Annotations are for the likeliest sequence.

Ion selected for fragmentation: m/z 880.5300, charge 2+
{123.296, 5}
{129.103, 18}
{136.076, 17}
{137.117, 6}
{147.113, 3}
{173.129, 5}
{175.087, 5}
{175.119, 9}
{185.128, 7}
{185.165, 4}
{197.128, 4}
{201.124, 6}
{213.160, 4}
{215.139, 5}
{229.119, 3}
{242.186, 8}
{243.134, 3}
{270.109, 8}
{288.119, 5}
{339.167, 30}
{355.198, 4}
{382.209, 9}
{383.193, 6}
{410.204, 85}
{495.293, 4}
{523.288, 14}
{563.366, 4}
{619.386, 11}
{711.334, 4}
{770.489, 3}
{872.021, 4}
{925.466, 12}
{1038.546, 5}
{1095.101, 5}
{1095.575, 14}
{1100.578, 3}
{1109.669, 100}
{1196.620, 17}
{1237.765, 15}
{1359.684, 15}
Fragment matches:
175.119 → y1
770.489 → y6
1109.669 → y9
1237.765 → y10
619.386 → y10²⁺
339.167 → b3
410.204 → b4
523.288 → b5
197.128 → a2
382.209 → a4
495.293 → a5
872.021 → precursor-NH3²⁺
185.128 → internal-AL
215.139 → internal-EL-CO
242.186 → internal-LK
243.134 → internal-EL
355.198 → internal-KPE
Candidate: [Gln->pyro-Glu]-QINALKPELQILQLR
Confidence: 90%
Lower-ranked matches: n/a
Modified residues: cyclisation to pyroglutamate on the N-terminus; Monoisotopic mass: 1759.0356 Da; Share of listed intensity explained: 64%; From protein: LD42724p (Pi3K21B, O18683); Precursor neutral mass: 1759.045 Da; Residues whose order the peaks leave open: Q1-N3, P7-L9, Q10-L14

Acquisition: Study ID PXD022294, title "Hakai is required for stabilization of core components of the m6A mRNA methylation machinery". The sample was sourced from Drosophila melanogaster. Sample conditions: strain: S2R+; material: cells; silac mix: Hakai knockdown (heavy) vs lacZ control knockdown (light), forward. The digest was prepared with trypsin. The instrument was Q Exactive Plus, and the fragmentation method was HCD.